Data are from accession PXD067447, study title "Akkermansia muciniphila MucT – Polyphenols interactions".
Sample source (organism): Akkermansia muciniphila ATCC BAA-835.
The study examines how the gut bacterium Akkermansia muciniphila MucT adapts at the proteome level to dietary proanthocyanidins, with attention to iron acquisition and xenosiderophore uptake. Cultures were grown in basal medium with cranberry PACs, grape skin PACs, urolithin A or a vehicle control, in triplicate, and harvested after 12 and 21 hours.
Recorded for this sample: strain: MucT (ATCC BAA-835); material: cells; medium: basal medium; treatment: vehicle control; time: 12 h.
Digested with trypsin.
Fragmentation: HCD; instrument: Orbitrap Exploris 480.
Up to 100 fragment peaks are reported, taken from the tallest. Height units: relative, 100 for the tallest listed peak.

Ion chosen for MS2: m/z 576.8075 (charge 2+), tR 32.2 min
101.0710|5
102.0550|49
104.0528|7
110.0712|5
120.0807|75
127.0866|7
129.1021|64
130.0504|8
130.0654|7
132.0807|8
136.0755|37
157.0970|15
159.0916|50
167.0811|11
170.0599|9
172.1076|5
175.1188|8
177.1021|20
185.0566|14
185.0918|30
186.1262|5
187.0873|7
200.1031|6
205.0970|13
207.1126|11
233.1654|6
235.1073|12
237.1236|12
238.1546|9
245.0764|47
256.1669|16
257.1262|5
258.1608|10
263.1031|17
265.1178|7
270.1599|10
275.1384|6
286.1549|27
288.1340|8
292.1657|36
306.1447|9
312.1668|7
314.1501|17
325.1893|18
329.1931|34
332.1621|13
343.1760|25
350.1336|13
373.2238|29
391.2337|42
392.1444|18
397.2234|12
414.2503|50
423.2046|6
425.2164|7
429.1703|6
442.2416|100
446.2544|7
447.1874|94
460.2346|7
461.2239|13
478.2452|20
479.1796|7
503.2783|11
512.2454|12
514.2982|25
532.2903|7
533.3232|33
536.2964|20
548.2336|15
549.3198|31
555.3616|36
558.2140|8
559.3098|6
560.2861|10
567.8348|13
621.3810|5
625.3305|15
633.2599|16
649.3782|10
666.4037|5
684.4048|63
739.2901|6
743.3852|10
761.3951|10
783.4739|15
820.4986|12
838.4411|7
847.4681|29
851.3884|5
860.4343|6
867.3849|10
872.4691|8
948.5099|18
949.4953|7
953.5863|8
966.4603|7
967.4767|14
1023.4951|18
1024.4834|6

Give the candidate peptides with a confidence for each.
{"GFTYELLPGR": "near certain"}

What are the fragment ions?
{"175.1188": "y1", "329.1931": "y3", "555.3616": "y5", "684.4048": "y6", "847.4681": "y7", "948.5099": "y8", "205.0970": "b2", "306.1447": "b3", "312.1668": "y3-17", "187.0873": "b2-18", "288.1340": "b3-18", "177.1021": "a2", "102.0550": "imm. E", "120.0807": "imm. F", "136.0755": "imm. Y"}
Likely also present: RLEHLIENVLSYSR [z=3] - y3 425.2164, y4 512.2454, b4 536.2964, y5 625.3305, b5 649.3782, y7 838.4411